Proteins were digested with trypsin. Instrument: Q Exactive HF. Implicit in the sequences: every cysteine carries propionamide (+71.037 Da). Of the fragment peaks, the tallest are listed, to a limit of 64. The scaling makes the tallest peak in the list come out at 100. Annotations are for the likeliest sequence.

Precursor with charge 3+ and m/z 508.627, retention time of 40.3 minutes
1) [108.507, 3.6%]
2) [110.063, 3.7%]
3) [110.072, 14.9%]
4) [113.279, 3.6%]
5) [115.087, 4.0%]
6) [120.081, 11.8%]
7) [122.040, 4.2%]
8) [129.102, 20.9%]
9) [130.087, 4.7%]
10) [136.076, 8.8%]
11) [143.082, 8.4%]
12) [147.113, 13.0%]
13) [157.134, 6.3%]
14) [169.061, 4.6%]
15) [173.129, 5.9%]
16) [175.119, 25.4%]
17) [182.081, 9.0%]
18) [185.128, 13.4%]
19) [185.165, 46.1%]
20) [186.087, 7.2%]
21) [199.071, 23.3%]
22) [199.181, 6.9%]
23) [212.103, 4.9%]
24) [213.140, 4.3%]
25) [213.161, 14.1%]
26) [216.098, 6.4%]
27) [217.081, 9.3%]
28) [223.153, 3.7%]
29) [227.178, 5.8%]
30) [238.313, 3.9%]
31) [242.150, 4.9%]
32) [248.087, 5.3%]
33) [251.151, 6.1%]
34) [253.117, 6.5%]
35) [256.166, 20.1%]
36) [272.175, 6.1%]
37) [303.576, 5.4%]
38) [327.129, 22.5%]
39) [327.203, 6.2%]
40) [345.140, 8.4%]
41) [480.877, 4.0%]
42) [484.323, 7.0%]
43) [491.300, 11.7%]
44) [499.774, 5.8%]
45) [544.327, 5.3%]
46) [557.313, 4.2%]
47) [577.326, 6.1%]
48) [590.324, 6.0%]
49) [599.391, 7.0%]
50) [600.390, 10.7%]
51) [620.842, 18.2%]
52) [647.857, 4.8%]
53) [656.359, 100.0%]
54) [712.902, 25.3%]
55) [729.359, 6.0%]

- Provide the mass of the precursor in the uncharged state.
  It comes to 1522.859 Da, via (m/z − 1.00728) × 3.

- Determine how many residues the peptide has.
  The peptide is 14 residues long.

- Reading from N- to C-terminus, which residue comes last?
  R, that is, arginine.

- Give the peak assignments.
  {"175.12": "y1 +R", "484.32": "y4 +PVI", "491.30": "y8²⁺", "577.33": "y10²⁺ +GD", "620.84": "y11²⁺ +S", "656.36": "y12²⁺ +A", "712.90": "y13²⁺ +L", "213.16": "b2 +VL", "185.17": "a2", "157.13": "LA-CO internal", "185.13": "LA internal", "216.10": "ASG internal"}

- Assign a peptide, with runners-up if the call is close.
  - VLASGDNNRIPVIR, probability 99%

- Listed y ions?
  y1, y4, y8, y10, y11, y12 and y13.

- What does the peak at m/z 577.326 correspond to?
  Ion y10²⁺ is the peak at m/z 577.326: the last 10 residues (GDNNRIPVIR), charge 2+.